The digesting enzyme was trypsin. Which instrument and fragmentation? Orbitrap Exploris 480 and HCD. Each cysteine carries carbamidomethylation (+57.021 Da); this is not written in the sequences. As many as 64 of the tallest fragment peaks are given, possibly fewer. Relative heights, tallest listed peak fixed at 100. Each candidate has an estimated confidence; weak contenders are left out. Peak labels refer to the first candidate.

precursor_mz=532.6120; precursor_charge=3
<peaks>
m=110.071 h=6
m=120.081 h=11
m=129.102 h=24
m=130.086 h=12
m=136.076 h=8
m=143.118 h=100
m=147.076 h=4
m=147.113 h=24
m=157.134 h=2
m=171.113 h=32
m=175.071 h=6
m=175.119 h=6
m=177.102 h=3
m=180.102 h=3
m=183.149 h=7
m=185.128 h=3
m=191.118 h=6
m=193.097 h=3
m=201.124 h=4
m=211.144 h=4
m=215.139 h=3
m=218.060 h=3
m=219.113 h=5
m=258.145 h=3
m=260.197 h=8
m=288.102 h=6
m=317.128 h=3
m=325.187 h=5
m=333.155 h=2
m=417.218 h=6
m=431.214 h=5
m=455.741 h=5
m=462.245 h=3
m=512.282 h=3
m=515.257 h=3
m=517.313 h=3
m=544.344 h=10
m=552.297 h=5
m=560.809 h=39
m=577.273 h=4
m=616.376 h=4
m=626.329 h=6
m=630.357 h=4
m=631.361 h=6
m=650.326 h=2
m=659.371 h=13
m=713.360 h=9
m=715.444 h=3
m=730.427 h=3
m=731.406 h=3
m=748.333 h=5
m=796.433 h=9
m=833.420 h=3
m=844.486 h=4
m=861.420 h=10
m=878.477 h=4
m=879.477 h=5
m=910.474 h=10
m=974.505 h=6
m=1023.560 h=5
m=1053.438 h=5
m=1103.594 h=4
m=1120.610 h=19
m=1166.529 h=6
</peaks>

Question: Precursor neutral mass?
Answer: A neutral mass of 1594.814 Da follows from (m/z − 1.00728) × 3.

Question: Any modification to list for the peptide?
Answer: Yes. To be listed: deamidation on N10.

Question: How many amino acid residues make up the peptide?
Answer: Number of residues: 15.

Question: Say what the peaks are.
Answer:
147.113 y1 +K
260.197 y2 +I
544.344 y5 +GNL
659.371 y6 +N(deam)
796.433 y7 +H
910.474 y8 +N
455.741 y8++
1023.560 y9 +L
512.282 y9++
1120.610 y10 +P
560.809 y10++
626.329 y11++ +M
713.360 y13++ +SS
171.113 b2 +AV
258.145 b3 +S
129.102 y1-H2O
130.086 y1-NH3
1103.594 y10-NH3
552.297 y10-NH3++
143.118 a2
147.076 int SS-CO
175.071 int SS
183.149 int PL-CO
211.144 int PL
325.187 int PLN
462.245 int PLNH
577.273 int PLNHN(deam)
110.071 Imm-H

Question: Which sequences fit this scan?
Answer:
1. AVSSMPLNHN(deam)GNLIK (0.98)

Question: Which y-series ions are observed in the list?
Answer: y1, y2, y5, y6, y7, y8, y9, y10, y11 and y13.

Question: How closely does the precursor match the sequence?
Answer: Calc. m/z 532.6119, error +0.3 ppm.